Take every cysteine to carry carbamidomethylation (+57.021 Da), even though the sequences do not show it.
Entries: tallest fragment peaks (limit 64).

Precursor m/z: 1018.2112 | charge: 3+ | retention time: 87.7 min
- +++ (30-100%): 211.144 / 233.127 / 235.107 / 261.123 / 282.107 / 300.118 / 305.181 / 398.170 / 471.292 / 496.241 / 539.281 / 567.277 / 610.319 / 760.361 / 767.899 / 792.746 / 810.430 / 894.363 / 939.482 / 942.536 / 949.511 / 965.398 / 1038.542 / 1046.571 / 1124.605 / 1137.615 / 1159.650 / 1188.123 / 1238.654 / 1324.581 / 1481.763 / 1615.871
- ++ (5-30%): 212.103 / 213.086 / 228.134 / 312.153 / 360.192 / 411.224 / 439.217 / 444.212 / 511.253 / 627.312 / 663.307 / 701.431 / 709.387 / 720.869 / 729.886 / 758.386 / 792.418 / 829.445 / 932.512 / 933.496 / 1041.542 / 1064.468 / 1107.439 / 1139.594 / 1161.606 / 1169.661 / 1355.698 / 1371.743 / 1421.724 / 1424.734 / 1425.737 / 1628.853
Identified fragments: y3 305.181 | y5 539.281 | y6 610.319 | y7 709.387 | y8 810.430 | y9 939.482 | y10 1038.542 | y11 1137.615 | y12 1238.654 | y13 1424.734 | y14 1481.763 | y27++ 1421.724 | b2 211.144 | b9 932.512 | b11 1159.650 | b13 1371.743 | b14++ 729.886 | b16 1628.853 | y8-H2O 792.418 | b14-H2O++ 720.869 | b18-H2O++ 949.511 | internal-PDS-H2O 282.107 | internal-PDS 300.118 | internal-PSTNLN 627.312
Interpretation: IPPPKPSTNLNPDSIGWTVVETVASFTGK
P(correct): 90%
Modified residues: none
Molecular formula: C139H218N34O43
Monoisotopic mass: 3051.5917 Da
Precursor error: +6.6 ppm
Explained intensity: 42%
Organism: Phaeodactylum tricornutum
Precursor neutral mass: 3051.612 Da

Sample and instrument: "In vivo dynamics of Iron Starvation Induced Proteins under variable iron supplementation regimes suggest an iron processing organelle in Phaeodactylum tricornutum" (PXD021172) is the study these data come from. The sample was prepared from Phaeodactylum tricornutum. Experimental condition: material: cells. The proteins had been digested by trypsin. Measured on Q Exactive Plus.